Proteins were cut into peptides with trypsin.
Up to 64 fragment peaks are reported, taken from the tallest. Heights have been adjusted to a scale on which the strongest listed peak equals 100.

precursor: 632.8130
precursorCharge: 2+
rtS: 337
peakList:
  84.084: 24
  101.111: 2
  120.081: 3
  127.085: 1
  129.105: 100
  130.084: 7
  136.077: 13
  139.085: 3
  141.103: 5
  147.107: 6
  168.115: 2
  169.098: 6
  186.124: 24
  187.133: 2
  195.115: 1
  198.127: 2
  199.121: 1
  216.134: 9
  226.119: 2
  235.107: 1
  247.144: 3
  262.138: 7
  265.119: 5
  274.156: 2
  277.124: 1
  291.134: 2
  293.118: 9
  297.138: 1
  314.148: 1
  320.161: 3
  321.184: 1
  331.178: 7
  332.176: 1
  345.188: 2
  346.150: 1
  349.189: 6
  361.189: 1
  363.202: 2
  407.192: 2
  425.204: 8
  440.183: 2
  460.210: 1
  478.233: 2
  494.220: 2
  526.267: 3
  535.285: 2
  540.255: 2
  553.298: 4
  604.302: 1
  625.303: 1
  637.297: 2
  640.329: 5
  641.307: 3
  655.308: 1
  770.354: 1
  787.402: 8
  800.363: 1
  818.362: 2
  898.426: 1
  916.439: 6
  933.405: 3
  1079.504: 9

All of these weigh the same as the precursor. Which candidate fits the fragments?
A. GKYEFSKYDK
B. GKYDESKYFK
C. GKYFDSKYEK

Chosen: A (GKYEFSKYDK).

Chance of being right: 0.99
Peak assignments: 84.084 = imm. K-NH3 | 120.081 = imm. F | 129.105 = y1-H2O | 130.084 = y1-NH3 | 136.077 = imm. Y | 168.115 = b2-H2O | 169.098 = b2-NH3 | 186.124 = b2 | 262.138 = y2 | 331.178 = b3-H2O | 332.176 = b3-H2O isotope | 345.188 = internal-FSK-H2O | 349.189 = b3 | 363.202 = internal-FSK | 407.192 = y3-H2O | 425.204 = y3 | 440.183 = internal-YEF | 478.233 = b4 | 494.220 = internal-SKYD | 526.267 = internal-FSKY | 535.285 = y4-H2O | 540.255 = y8^2 | 553.298 = y4 | 604.302 = y9^2 | 625.303 = b5 | 640.329 = y5 | 787.402 = y6 | 898.426 = y7-H2O | 916.439 = y7 | 1079.504 = y8